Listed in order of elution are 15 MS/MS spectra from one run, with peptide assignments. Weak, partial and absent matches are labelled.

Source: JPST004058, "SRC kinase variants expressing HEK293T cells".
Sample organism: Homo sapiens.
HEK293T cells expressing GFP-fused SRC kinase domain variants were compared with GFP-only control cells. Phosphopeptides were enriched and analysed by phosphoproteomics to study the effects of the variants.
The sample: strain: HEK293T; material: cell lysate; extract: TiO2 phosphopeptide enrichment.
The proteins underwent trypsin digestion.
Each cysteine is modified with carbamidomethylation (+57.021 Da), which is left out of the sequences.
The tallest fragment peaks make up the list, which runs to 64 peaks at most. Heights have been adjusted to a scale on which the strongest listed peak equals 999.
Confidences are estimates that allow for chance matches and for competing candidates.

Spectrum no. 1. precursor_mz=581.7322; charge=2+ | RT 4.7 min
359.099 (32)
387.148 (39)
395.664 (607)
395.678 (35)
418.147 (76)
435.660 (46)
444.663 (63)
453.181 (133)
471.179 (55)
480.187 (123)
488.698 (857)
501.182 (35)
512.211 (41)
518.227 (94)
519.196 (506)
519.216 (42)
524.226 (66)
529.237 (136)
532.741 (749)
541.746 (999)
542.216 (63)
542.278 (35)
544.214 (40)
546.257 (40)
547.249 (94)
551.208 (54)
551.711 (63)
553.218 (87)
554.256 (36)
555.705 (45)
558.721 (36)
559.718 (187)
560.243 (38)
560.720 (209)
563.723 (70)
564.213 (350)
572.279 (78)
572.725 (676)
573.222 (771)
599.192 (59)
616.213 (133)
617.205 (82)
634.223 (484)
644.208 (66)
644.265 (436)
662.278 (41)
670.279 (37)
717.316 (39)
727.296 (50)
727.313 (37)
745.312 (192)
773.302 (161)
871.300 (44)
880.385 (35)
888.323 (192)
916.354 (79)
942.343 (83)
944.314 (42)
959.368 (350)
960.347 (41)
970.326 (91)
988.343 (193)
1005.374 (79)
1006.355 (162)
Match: GEADRDTY[+79.9663]R
Estimated confidence: 0.99
Assignments: y2 (418.147); y3 (519.196); y4 (634.223); y5^2+ (395.664); y6^2+ (453.181); y7^2+ (488.698); y8^2+ (553.218); b5 (529.237); b6 (644.265); b7 (745.312); b8 (988.343); y3-H2O (501.182); y4-H2O (616.213); y5-NH3 (773.302); y5-NH3^2+ (387.148); y6-NH3 (888.323); y6-NH3^2+ (444.663); y7-NH3 (959.368); y7-NH3^2+ (480.187); y8-H2O^2+ (544.214); b5-NH3 (512.211); b7-H2O (727.296); b8-H2O (970.326); a7 (717.316); a8 (960.347); parent-H3PO4^2+ (532.741); parent-H2O^2+ (572.725); parent-NH3^2+ (573.222)

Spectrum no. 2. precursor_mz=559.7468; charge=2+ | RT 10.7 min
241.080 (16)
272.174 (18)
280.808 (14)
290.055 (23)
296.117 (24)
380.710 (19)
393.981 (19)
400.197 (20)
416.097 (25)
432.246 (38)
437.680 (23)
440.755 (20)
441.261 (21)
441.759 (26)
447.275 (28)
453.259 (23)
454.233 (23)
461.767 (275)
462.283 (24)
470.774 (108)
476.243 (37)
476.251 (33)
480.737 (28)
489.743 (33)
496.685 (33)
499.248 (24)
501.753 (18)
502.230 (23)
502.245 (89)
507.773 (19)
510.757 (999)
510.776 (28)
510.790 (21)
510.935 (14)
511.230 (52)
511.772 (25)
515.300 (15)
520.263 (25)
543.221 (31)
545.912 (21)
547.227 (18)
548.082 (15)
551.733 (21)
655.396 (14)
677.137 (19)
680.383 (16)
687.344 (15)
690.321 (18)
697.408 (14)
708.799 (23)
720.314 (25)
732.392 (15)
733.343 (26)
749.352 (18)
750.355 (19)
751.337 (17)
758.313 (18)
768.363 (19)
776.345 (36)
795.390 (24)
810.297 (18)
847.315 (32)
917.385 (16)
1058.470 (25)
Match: S[+79.9663]RS[+79.9663]ISRPR
Estimated confidence: 0.55
Competing matches: S[+79.9663]RSIS[+79.9663]RPR (confidence 0.40)
Assignments under the best match: y2 (272.174); y4 (515.300); y6 (795.390); y7^2+ (476.251); b6 (847.315); y6-H3PO4 (697.408); b6-H3PO4 (749.352); a2 (296.117); parent-H3PO4^2+ (510.757)

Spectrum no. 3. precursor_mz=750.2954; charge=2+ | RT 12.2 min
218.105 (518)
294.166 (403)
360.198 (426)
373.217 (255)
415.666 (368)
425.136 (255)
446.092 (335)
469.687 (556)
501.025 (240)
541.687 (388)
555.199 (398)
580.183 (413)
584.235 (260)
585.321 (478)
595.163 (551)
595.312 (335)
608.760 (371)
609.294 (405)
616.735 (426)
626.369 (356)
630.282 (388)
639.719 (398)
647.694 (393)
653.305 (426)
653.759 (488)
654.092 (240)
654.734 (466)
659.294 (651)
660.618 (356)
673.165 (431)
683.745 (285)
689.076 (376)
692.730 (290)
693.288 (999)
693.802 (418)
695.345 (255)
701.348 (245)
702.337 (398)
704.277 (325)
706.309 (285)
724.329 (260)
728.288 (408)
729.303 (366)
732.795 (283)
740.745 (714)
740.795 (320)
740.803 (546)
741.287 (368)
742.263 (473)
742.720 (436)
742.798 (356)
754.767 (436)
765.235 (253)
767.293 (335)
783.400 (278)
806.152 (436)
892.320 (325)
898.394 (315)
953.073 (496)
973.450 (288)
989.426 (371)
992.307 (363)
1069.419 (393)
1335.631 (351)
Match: DS[+79.9663]YSSRDYPSSR
Estimated confidence: 0.35
Competing matches: DSY[+79.9663]SSRDYPSSR (confidence 0.20); DSYSS[+79.9663]RDYPSSR (confidence 0.20); DSYS[+79.9663]SRDYPSSR (confidence 0.15)
Assignments under the best match: y5 (609.294); y6 (724.329); b3 (446.092); y6-H2O (706.309); b11-NH3^2+ (654.734); parent-H2O^2+ (741.287)

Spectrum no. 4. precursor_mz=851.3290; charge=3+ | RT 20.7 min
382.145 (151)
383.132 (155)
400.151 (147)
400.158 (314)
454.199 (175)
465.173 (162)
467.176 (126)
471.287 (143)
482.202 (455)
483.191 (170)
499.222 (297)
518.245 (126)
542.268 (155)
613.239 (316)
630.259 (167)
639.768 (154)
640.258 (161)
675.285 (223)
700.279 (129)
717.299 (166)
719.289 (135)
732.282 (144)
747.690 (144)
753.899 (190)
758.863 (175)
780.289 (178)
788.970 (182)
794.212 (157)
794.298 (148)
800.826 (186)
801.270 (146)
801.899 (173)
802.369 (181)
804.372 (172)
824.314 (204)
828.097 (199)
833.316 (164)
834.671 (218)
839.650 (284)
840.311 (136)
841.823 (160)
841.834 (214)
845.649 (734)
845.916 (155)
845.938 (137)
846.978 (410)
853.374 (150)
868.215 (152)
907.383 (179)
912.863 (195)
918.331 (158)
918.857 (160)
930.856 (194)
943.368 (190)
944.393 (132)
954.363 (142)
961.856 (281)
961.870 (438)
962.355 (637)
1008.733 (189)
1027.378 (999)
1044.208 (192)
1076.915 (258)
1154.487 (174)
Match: GNNNVMSNY[+79.9663]EAY[+79.9663]KPSTGAM[+15.9949]GDR
Estimated confidence: 0.90
Assignments: y9 (907.383); y9^2+ (454.199); y10^2+ (518.245); y11^2+ (639.768); y12^2+ (675.285); y15^2+ (918.331); y16^2+ (961.856); y17^2+ (1027.378); y18^2+ (1076.915); b4 (400.158); b5 (499.222); b6 (630.259); b7 (717.299); b4-H2O (382.145); b4-NH3 (383.132); b5-NH3 (482.202); b6-NH3 (613.239); b7-NH3 (700.279); parent-NH3^3+ (845.649); y16^2+ 13C (962.355)

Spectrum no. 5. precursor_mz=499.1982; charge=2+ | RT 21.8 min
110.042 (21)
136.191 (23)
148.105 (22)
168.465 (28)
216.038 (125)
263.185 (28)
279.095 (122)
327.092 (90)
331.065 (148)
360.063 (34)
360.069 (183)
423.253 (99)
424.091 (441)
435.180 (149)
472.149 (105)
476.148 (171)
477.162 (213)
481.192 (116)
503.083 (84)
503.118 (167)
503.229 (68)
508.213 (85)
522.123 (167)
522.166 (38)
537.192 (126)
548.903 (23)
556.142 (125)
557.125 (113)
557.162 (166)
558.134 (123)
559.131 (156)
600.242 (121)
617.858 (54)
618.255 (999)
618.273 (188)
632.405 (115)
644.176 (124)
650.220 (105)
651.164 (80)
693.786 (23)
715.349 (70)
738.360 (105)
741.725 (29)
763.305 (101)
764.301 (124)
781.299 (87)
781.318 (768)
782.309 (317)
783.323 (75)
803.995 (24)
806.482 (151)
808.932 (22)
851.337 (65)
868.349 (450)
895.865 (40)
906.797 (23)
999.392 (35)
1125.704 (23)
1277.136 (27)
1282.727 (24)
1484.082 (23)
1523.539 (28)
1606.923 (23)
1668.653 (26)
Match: ESYDY[+79.9663]LK
Estimated confidence: 0.95
Assignments: y3 (503.229); y4 (618.255); y5 (781.318); y6 (868.349); y4-H2O (600.242); y5-H2O (763.305); y5-NH3 (764.301); y6-NH3 (851.337); b4-H2O (477.162); int. DY[+79.9663]L (472.149)

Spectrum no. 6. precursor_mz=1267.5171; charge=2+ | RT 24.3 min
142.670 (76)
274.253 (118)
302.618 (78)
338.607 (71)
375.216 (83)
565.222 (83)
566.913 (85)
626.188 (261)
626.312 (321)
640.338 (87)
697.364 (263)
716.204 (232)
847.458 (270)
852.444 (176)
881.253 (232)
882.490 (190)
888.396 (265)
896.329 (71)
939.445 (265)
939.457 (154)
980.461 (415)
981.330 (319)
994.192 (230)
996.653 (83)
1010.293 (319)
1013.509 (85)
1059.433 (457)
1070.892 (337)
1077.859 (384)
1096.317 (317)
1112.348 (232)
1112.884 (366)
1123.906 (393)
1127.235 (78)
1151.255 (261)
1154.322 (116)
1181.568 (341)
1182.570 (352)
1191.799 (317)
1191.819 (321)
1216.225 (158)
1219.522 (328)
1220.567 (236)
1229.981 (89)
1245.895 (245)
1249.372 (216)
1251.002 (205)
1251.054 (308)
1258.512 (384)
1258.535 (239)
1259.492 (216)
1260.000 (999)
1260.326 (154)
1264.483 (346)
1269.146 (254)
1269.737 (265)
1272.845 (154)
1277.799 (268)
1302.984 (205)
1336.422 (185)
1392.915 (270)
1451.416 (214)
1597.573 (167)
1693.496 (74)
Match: QSYCNY[+79.9663]NTGGQLEGNAATSYQK
Estimated confidence: 0.45
Competing matches: QSY[+79.9663]CNYNTGGQLEGNAATSYQK (confidence 0.15); other (confidence 0.40)
Assignments under the best match: y5 (626.312); y6 (697.364); y9 (939.457); y11 (1181.568); b7 (1010.293); b11-NH3 (1336.422); parent-H2O^2+ (1258.512); y11 13C (1182.570)

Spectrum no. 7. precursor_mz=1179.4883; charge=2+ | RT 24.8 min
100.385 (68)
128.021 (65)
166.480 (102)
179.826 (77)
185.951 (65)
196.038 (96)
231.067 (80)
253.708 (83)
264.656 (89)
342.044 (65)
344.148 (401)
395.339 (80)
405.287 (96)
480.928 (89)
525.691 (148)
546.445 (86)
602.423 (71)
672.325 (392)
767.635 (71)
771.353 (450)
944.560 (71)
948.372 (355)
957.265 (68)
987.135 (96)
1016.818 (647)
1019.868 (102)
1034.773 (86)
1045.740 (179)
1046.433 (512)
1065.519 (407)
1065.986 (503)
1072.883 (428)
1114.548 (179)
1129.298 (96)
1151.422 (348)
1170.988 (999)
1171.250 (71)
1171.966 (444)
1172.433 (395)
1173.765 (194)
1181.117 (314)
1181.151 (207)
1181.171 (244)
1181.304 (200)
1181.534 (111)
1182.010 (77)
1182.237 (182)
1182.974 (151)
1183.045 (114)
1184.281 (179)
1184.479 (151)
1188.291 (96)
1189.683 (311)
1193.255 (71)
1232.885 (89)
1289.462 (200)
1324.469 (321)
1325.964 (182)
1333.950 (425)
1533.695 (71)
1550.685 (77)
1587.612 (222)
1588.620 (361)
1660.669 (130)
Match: DDIIENAPTTHTEEY[+79.9663]SGEEK
Estimated confidence: 0.45
Competing matches: DDIIENAPTTHTEEYS[+79.9663]GEEK (confidence 0.10); other (confidence 0.45)
Assignments under the best match: y9 (1151.422); y13 (1587.612); b3 (344.148); b7 (771.353); parent-NH3^2+ (1170.988); y13 13C (1588.620)

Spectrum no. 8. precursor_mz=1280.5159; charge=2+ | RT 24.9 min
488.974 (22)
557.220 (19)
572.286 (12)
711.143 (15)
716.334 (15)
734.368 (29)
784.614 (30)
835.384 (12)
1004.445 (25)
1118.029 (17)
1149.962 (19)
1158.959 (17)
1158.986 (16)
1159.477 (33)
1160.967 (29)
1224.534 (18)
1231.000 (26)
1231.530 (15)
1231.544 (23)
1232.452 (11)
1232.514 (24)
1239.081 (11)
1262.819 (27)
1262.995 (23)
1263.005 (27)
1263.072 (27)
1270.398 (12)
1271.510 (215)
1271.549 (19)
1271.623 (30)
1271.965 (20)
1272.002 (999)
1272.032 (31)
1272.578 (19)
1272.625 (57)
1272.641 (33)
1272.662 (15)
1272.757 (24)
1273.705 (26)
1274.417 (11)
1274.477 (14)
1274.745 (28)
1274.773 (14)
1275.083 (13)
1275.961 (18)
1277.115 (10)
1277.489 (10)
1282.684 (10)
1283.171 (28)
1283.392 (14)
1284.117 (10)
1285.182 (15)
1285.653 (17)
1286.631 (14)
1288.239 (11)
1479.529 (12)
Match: QDHPSSMGVY[+79.9663]GQESGGFSGPGENR
Estimated confidence: 0.25
Competing matches: QDHPSSMGVYGQES[+79.9663]GGFSGPGENR (confidence 0.15); QDHPSS[+79.9663]MGVYGQESGGFSGPGENR (confidence 0.05); QDHPS[+79.9663]SMGVYGQESGGFSGPGENR (confidence 0.05); other (confidence 0.50)
Assignments under the best match: y5 (572.286); y7 (716.334); y22^2+ (1158.959); y22-H2O^2+ (1149.962); b13-NH3 (1479.529); parent-H3PO4^2+ (1231.530); parent-H2O^2+ (1271.510); parent-NH3^2+ (1272.002)

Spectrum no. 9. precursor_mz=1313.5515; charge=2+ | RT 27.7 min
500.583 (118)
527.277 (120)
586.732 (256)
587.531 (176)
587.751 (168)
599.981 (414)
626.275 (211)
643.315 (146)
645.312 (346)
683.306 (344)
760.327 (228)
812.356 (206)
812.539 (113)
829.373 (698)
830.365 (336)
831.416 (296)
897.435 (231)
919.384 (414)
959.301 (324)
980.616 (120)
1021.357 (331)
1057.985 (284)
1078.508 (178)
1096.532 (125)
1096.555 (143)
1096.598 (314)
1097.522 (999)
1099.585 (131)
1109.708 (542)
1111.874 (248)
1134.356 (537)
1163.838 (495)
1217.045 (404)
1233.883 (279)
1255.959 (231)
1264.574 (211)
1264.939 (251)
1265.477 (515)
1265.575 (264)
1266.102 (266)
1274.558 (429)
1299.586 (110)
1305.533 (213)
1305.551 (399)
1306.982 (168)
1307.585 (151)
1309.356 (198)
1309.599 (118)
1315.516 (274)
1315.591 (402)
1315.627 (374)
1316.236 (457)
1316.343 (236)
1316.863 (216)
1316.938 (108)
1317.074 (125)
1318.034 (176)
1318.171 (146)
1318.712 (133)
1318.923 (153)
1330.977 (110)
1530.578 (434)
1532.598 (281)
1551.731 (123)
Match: GTEAGQVGEPGIPTGEAGPS[+79.9663]CSSASDK
Estimated confidence: 0.20
Competing matches: GTEAGQVGEPGIPTGEAGPSCSS[+79.9663]ASDK (confidence 0.15); GTEAGQVGEPGIPTGEAGPSCSSAS[+79.9663]DK (confidence 0.15); GTEAGQVGEPGIPTGEAGPSCS[+79.9663]SASDK (confidence 0.10); other (confidence 0.40)
Assignments under the best match: y15 (1530.578); b7 (643.315); b9 (829.373); b12 (1096.532); b17 (1551.731); b7-NH3 (626.275); b8-NH3 (683.306); b9-NH3 (812.356); b12-H2O (1078.508); parent-H3PO4^2+ (1264.574)

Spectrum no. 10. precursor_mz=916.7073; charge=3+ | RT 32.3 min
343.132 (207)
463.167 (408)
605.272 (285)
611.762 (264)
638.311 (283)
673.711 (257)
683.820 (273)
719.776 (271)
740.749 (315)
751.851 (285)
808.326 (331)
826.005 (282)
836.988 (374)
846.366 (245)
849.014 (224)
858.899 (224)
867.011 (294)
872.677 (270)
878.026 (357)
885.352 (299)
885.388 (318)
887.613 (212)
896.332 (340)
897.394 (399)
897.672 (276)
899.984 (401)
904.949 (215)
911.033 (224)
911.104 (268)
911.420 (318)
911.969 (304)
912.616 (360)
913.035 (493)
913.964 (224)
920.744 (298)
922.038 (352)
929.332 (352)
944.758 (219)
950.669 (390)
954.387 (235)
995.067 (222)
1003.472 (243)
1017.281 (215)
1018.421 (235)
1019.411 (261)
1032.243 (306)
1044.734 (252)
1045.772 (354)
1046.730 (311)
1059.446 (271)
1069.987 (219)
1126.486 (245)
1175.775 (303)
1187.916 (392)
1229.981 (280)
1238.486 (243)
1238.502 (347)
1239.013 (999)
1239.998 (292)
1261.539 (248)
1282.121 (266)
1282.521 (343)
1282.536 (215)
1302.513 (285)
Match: NASPEDVEYYNCQQELT[+79.9663]DDLHK
Estimated confidence: 0.50
Competing matches: other (confidence 0.50)
Assignments: y6 (808.326); y15^2+ (1018.421); y19^2+ (1238.502); y19^3+ (826.005); b11 (1282.521); y16-NH3^2+ (1059.446); y19-NH3^2+ (1229.981); parent-NH3^3+ (911.033); y19^2+ 13C (1239.013)

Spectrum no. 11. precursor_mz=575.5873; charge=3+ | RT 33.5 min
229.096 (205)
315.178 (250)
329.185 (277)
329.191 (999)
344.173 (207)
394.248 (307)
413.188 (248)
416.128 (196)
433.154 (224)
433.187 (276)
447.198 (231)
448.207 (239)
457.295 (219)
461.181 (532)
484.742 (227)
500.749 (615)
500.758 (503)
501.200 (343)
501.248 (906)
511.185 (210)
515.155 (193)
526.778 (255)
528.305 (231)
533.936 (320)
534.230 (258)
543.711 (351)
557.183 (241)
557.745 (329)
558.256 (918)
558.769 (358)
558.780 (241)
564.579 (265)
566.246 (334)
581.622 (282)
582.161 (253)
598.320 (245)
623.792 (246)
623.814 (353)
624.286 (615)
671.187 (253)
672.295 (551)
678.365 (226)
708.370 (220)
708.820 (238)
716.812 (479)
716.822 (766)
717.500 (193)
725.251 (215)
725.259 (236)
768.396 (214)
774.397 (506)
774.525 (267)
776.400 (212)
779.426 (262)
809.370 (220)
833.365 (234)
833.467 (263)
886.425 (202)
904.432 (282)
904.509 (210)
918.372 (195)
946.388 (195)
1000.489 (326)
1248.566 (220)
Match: EYWMDPEGEMKPGR
Estimated confidence: 0.99
Assignments: y3 (329.191); y4 (457.295); y7 (774.397); y9 (1000.489); y9^2+ (500.749); y10^2+ (558.256); y11^2+ (623.792); y12^2+ (716.822); b5 (725.259); y8-NH3 (886.425); b3-H2O (461.181); int. WMD (433.154)

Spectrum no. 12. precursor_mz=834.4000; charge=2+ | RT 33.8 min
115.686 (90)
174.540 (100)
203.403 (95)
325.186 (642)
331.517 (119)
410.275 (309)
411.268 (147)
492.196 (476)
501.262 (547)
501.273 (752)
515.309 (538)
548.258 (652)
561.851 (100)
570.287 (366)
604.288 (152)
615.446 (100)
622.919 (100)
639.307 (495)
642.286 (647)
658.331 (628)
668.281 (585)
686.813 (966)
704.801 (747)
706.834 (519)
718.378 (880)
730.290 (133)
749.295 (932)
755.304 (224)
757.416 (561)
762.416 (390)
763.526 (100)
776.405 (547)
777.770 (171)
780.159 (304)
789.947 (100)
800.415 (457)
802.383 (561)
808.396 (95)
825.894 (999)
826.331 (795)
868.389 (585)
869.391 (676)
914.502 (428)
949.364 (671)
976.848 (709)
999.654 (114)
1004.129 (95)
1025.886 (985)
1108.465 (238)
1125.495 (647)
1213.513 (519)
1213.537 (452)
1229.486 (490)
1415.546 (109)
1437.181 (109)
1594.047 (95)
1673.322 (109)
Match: GVVSLSQELSS[+79.9663]PEQK
Estimated confidence: 0.85
Competing matches: other (confidence 0.15)
Assignments: y4 (501.273); y5 (668.281); y6 (755.304); y7 (868.389); y9 (1125.495); y12^2+ (706.834); b8 (800.415); y5-H3PO4 (570.287); y9-NH3 (1108.465); b4-H2O (325.186); parent-NH3^2+ (825.894)

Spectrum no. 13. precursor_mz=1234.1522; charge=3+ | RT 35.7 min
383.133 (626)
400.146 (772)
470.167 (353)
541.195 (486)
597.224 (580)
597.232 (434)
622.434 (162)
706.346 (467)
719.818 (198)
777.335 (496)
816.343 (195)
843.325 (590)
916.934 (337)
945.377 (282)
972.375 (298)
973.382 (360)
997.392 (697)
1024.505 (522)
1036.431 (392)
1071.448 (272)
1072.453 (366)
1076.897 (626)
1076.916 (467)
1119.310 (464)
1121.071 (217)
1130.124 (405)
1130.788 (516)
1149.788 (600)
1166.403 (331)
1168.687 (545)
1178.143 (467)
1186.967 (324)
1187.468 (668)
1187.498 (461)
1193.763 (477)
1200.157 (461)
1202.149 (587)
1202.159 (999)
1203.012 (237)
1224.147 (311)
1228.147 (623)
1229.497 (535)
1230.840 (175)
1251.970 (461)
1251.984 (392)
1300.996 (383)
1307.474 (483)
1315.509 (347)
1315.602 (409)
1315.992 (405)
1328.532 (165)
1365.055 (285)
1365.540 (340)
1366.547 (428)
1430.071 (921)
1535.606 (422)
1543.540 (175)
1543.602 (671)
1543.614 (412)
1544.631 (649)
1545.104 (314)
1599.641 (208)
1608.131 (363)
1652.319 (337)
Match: [-17.0265]-QGSGSSQPMEVQEGY[+79.9663]GFGSGDDPY[+79.9663]SSAEPHVSGVK
Estimated confidence: 0.40
Competing matches: other (confidence 0.60)
Assignments: y22^2+ (1186.967); y24^2+ (1315.509); y25^2+ (1365.055); y28^2+ (1543.614); y33^3+ (1178.143); b5 (400.146); b9 (843.325); b10 (972.375); b11 (1071.448); b13 (1328.532); b7-H2O (597.224); parent-H2O^3+ (1228.147); b10 13C (973.382); y22^2+ 13C (1187.468)

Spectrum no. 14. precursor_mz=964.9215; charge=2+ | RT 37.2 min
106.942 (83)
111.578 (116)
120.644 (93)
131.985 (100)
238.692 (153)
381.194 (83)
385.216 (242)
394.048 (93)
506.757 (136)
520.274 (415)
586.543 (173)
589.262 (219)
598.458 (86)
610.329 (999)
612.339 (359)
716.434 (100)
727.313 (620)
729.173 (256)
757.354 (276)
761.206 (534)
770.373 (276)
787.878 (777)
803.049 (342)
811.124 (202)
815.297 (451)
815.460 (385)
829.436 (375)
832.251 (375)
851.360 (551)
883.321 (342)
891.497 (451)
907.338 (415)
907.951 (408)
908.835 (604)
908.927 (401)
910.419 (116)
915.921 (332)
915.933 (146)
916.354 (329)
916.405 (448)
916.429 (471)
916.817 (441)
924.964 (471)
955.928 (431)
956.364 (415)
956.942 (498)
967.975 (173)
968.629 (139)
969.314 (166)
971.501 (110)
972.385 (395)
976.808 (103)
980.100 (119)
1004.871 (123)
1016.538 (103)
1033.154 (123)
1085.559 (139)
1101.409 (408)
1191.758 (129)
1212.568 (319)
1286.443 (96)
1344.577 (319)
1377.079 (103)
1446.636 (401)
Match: DIRPGAAFEPT[+79.9663]Y[+79.9663]IYR
Estimated confidence: 0.20
Competing matches: DIRPGAAFEPTY[+79.9663]IY[+79.9663]R (confidence 0.20); DIRPGAAFEPT[+79.9663]YIY[+79.9663]R (confidence 0.20); other (confidence 0.40)
Assignments under the best match: y7 (1101.409); b3 (385.216); b6 (610.329); y12-H3PO4 (1446.636); parent-H3PO4^2+ (915.933); parent-H2O^2+ (955.928)

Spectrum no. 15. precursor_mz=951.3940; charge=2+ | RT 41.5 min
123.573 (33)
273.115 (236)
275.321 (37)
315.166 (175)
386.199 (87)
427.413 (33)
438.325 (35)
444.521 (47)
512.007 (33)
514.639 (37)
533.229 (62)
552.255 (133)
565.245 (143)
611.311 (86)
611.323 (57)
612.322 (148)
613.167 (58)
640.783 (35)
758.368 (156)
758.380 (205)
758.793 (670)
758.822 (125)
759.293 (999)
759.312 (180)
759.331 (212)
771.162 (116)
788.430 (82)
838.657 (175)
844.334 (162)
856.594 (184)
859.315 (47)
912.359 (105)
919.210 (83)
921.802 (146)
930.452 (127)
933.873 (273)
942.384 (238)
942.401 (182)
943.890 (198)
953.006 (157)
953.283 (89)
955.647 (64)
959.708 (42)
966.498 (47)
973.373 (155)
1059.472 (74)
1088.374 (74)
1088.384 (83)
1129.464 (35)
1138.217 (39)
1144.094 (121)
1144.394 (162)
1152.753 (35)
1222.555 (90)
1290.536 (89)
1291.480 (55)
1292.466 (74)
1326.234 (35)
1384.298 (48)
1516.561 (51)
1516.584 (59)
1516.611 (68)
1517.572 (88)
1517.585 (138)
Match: ASGGLPQFGDEY[+79.9663]DFYR
Estimated confidence: 0.60
Competing matches: ASGGLPQFGDEYDFY[+79.9663]R (confidence 0.30)
Assignments under the best match: y8 (1144.394); y9 (1291.480); y11 (1516.584); y11^2+ (758.793); b4 (273.115); b5 (386.199); b7 (611.311); b8 (758.380); b11 (1059.472); parent-H2O^2+ (942.384); int. SGGL (315.166); y11^2+ 13C (759.293)